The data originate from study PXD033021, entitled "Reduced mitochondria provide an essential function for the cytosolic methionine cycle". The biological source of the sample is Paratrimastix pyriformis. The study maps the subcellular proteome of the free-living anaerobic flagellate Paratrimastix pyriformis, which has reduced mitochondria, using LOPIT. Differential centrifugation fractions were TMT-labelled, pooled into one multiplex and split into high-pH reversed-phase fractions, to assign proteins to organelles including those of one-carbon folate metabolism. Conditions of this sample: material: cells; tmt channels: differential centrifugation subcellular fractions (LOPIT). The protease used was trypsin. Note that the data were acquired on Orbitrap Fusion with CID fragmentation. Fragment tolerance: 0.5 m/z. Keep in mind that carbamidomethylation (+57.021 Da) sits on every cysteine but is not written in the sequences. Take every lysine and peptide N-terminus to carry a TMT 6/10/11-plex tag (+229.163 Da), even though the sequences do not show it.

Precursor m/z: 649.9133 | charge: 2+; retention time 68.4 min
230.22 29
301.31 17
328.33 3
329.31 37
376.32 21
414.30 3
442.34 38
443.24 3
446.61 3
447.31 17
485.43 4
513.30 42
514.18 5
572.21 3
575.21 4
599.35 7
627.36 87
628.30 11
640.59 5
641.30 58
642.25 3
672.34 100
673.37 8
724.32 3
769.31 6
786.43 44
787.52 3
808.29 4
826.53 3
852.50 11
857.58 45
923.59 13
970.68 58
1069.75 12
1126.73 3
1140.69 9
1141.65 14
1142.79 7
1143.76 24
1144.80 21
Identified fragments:
y(1)	376.32
y(2)	447.31
y(3)	575.21
y(4)	672.34
y(5)	786.43
y(6)	857.58
y(7)	970.68
b(1)	329.31
b(2)	442.34
b(3)	513.30
b(4)	627.36
b(5)	724.32
b(6)	852.50
b(7)	923.59
y(5)-NH3	769.31
a(1)	301.31
a(2)	414.30
a(3)	485.43
a(4)	599.35
prec-H2O++	641.30
b(2) 13C	443.24
b(3) 13C	514.18
b(4) 13C	628.30
y(4) 13C	673.37
y(5) 13C	787.52
Likeliest peptide: VLANPQAK [very high]
Modified residues: only the fixed ones; Formula: C53[13C]8H105N13[15N]2O15; Theoretical neutral mass: 1297.8124 Da; Precursor mass error: -0.2 ppm; Explained intensity: 82%; Bonds covered: 7 of 7; Protein's organism: Paratrimastix pyriformis; Neutral mass: 1297.812 Da; Order not shown by the fragments: none